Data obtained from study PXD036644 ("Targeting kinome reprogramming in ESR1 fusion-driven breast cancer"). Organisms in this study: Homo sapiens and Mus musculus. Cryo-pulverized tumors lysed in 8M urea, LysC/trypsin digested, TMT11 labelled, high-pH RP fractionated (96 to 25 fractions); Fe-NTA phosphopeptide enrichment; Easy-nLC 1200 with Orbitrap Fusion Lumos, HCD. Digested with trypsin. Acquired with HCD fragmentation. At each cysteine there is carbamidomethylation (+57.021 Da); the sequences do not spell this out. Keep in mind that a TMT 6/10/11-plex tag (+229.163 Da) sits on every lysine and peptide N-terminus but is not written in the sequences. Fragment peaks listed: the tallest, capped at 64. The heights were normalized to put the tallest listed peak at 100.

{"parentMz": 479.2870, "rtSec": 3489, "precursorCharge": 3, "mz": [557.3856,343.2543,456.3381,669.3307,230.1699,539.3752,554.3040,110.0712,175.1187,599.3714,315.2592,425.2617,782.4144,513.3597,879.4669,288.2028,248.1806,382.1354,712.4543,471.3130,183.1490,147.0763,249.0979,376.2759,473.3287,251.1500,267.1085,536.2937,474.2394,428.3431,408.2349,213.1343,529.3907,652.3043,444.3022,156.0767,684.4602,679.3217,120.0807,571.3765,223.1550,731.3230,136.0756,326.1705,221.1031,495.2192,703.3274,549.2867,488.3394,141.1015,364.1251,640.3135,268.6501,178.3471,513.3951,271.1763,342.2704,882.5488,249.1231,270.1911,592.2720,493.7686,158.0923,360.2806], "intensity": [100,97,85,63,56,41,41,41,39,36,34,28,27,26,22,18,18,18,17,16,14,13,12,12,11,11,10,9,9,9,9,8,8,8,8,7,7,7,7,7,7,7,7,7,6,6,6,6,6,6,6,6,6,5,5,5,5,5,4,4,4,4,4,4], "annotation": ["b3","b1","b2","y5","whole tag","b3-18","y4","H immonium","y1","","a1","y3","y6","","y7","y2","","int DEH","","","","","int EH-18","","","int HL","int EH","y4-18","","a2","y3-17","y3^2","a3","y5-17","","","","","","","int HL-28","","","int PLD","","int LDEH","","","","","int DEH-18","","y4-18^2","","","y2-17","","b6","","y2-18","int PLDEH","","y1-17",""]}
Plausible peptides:
#1 IITPLDEHLR [firm]
PTMs: only the fixed ones | Formula: C62[13C]4H111N16[15N]O18 | Precursor mass error: -0.4 ppm | Cleavages seen: 9 of 9 | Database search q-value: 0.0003 | Protein: SH3 domain-containing protein 19 (SH3D19, Q5HYK7) | Protein's organism: Homo sapiens | Neutral mass: 1434.839 Da | Order not shown by the fragments: none